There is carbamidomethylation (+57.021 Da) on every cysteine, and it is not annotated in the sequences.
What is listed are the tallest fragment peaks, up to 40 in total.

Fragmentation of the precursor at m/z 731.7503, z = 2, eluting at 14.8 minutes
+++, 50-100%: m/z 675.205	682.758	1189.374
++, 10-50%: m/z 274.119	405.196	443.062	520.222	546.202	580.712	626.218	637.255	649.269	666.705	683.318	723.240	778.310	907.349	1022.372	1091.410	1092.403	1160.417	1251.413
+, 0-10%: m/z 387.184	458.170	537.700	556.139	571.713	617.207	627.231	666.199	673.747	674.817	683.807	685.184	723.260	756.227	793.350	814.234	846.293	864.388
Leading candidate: ICS[Phospho]DEEEDEEK
Confidence: very strong, 99%
Chemical formula: C53H84N13O31PS; Precursor mass error: +0.4 ppm; Intensity explained: 73%; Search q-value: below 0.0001; Protein: Ubinuclein-1 (UBN1, Q9NPG3); Measured neutral mass: 1461.486 Da; Residues whose order the peaks leave open: E9-K11
Fragment assignments:
274.119 → b2
387.184 → y3-H2O
405.196 → y3
443.062 → internal CS[Phospho]D
458.170 → b4-H3PO4
520.222 → y4
546.202 → y9-H3PO4^2
556.139 → b4
626.218 → y10-H3PO4^2
649.269 → y5
666.199 → y10-H2O^2
666.705 → y10-NH3^2
675.205 → y10^2
682.758 → parent-H3PO4^2
685.184 → b5
723.240 → parent-NH3^2
778.310 → y6
814.234 → b6
907.349 → y7
1022.372 → y8
1091.410 → y9-H3PO4
1189.374 → y9
1251.413 → y10-H3PO4

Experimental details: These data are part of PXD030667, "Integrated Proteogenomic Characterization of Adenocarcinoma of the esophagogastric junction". The sample derives from Homo sapiens. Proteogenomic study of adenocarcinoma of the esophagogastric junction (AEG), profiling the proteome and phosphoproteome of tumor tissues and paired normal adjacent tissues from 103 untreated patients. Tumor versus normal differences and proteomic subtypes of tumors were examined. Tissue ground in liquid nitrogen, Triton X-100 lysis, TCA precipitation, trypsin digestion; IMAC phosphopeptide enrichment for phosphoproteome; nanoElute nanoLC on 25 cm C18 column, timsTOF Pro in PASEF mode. Digestion: trypsin.